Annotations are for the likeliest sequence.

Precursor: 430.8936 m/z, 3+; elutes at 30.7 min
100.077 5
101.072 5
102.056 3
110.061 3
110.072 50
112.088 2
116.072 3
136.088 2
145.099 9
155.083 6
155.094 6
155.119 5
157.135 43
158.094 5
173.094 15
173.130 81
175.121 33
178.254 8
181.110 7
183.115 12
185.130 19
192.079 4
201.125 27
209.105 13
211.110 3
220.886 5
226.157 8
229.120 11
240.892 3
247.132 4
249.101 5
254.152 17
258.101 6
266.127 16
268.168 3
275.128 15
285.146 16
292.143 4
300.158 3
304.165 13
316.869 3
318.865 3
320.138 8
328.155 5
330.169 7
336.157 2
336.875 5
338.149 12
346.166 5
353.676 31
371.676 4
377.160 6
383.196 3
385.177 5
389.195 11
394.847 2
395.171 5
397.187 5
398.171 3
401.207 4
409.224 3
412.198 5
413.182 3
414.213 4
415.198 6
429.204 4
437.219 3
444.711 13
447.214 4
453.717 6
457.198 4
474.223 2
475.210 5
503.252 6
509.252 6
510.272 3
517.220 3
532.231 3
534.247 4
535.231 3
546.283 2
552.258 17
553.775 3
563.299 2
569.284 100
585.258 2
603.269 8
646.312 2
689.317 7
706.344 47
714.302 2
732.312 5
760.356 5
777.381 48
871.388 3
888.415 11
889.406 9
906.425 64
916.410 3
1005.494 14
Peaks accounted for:
ion	m/z
y4	569.284
int. TV-CO	173.130
y7	906.425
H immonium	110.072
y6	777.381
y5	706.344
a2	157.135
y1	175.121
y5²⁺	353.676
int. TV	201.125
b2	185.130
y4-NH3	552.258
y4²⁺	285.146
int. HQ	266.127
int. AT	173.094
int. HH	275.128
y8	1005.494
int. AH	209.105
y2	304.165
y7-H2O²⁺	444.711
int. EAH	338.149
int. TV-H2O	183.115
y7-H2O	888.415
y6²⁺	389.195
int. VE	229.120
int. AT-CO	145.099
y7-NH3	889.406
int. EAH-H2O	320.138
int. TVE	330.169
y5-NH3	689.317
int. AH-CO	181.110
y3-NH3	415.198
int. AT-H2O	155.083
y8²⁺	503.252
int. HQE-H2O	377.160
y7²⁺	453.717
int. HQE	395.171
y1-NH3	158.094
int. AHH	346.166
int. EAHH	475.210
y6-NH3	760.356
Q immonium	101.072
int. HH-CO	247.132
int. ATVE	401.207
y3-H2O	414.213
y9²⁺	553.775
int. HHQE	532.231
int. VE-H2O	211.110
int. VEAH	437.219
E immonium	102.056
int. VEA	300.158
b3-H2O	268.168
R-NH3 immonium	112.088
int. AHHQ	474.223
Peptide matches: {"IATVEAHHQER": "99%"}
Mods: none
Molecular formula: C54H87N19O18
Explained intensity: 82%
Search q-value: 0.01
Protein: Rubrerythrin (Dhaf_0382, B8G1S6)
Organism: Desulfitobacterium hafniense
Measured neutral mass: 1289.659 Da

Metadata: Material from Desulfitobacterium hafniense DCB-2 was analysed. Conditions of this sample: strain: DCB-2; material: cells; extract: OFF-Gel peptide fraction; fraction: 07. The protease used was trypsin. Fragmentation was carried out by HCD, with Orbitrap Fusion Lumos as the instrument.